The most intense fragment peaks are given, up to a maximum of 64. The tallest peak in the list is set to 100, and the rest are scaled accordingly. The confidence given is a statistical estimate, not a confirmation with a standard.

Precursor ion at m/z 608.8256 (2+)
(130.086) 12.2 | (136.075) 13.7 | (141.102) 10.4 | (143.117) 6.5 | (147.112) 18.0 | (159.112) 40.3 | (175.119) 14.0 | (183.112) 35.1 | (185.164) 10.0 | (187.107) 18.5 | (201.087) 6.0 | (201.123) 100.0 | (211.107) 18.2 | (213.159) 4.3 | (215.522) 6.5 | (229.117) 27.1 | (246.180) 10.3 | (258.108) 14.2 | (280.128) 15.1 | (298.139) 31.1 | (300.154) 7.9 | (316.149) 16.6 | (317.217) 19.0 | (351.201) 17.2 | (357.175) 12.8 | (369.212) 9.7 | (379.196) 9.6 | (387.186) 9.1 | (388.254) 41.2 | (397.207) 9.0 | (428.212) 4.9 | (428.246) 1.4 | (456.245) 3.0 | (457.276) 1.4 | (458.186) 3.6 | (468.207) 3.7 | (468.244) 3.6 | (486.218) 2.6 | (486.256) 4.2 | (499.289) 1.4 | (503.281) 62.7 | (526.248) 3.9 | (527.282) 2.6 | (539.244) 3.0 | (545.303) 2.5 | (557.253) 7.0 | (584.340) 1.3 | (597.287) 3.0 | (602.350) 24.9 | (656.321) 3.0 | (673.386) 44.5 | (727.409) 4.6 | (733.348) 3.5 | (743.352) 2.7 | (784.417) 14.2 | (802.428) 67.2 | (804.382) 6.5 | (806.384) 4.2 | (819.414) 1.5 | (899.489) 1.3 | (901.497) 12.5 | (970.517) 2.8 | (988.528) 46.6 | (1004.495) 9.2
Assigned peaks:
201.12	a2
802.43	y8
503.28	y5
988.53	y10
673.39	y7
388.25	y4
159.11	internal-VS-CO
298.14	b3-H2O
229.12	b2
602.35	y6
317.22	y3
187.11	internal-VS
211.11	b2-H2O
147.11	y1
316.15	b3
784.42	y8-H2O
258.11	internal-N[Deamidated]AA
357.18	internal-AVN[Deamidated]A
901.50	y9
130.09	y1-NH3
246.18	y2
387.19	internal-SVEA
397.21	b4-H2O
300.15	internal-VEA
201.09	internal-EA
486.26	y5-NH3
526.25	b5-H2O
597.29	b6-H2O
970.52	y10-H2O
Peptide candidates: {"EVSVEAVN[Deamidated]AAVK": 0.99}
Modifications: deamidation on N8
Theoretical neutral mass: 1215.6347 Da
Bond coverage: 10 of 11
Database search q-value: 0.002
Neutral mass: 1215.637 Da
Residues whose order the peaks leave open: E1-V2

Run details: Recorded for this sample: organism: Homo sapiens (ancient); material: dental calculus; extract: demineralized, SP3 protein extraction. enzyme=trypsin. MS used: Q Exactive.